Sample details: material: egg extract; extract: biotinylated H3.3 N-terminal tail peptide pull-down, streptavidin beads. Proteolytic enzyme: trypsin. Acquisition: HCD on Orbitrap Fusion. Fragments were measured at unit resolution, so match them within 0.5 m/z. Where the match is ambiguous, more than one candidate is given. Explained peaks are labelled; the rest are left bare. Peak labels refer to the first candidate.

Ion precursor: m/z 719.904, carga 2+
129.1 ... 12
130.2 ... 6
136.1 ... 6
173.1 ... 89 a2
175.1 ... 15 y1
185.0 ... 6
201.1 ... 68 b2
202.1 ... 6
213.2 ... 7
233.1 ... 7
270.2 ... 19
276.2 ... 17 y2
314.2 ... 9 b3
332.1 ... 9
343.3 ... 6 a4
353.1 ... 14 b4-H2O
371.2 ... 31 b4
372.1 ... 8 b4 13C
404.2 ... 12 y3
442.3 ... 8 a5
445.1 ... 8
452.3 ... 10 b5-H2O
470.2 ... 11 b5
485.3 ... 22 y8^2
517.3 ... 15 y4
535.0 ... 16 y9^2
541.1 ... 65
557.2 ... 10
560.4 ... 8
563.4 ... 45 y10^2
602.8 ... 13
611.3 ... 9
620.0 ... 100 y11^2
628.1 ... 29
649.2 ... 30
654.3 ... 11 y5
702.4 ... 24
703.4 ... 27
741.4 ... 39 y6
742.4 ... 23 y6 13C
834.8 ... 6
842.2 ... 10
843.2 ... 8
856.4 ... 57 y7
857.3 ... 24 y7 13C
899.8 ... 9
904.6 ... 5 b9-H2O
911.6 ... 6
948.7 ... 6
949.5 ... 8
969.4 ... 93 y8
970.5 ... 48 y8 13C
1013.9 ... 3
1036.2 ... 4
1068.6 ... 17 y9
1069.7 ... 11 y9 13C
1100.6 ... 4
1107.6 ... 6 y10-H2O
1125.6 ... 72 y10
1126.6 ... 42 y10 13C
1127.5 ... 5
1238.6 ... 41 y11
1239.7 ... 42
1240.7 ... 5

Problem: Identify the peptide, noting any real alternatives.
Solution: TVLGVLDSHLQTR (99%)